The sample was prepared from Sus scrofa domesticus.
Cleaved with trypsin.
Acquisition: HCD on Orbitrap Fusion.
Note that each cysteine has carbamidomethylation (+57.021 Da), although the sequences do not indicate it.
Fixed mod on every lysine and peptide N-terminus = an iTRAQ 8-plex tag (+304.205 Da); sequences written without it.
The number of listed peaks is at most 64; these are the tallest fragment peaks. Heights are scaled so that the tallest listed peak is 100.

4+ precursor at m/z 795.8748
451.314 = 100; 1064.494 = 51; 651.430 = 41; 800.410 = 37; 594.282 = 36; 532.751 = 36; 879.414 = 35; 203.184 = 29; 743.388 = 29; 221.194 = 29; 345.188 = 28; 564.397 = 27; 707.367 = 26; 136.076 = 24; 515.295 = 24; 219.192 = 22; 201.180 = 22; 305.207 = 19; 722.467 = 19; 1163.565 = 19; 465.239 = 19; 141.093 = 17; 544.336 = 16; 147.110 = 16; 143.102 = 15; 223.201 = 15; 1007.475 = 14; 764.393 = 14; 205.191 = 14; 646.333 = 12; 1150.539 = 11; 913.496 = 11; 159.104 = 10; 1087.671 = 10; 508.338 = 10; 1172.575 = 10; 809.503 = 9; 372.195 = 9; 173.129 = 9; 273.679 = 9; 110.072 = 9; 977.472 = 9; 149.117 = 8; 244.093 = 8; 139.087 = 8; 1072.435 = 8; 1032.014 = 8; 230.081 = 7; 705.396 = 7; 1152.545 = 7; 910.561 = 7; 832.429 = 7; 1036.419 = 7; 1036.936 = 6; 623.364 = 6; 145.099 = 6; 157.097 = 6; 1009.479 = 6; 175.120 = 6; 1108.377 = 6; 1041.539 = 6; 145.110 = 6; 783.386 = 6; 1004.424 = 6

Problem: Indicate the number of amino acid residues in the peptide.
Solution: 23 amino acid residues.

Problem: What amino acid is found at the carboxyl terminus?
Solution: Lysine, written K.

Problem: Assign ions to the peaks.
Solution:
451.314	y1 +K
564.397	y2 +L
651.430	y3 +S
722.467	y4 +A
809.503	y5 +S
910.561	y6 +T
1009.479	y15^2+
465.239	b1 +C
594.282	b2 +E
707.367	b3 +L
764.393	b4 +G
879.414	b5 +D
1007.475	b6 +Q
1064.494	b7 +G
1163.565	b8 +V
1036.419	b15^2+
157.097	internal-GV
244.093	internal-DQ
110.072	imm H
136.076	imm Y

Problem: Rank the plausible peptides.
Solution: CELGDQGVYM[Oxidation]CDAHDAQTSASLK
Conf.: high, 99%

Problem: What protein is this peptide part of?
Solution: Obscurin (A0A480NF45), residues 1332 to 1354 (not unique: other genes encoding it, 3).

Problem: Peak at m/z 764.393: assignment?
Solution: Assignment for m/z 764.393: b4, i.e. the first 4 residues (CELG), charge 1+.

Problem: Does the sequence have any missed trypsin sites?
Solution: There are none.

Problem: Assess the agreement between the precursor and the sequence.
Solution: Calculation gives m/z 795.8769, hence an error of -2.6 ppm.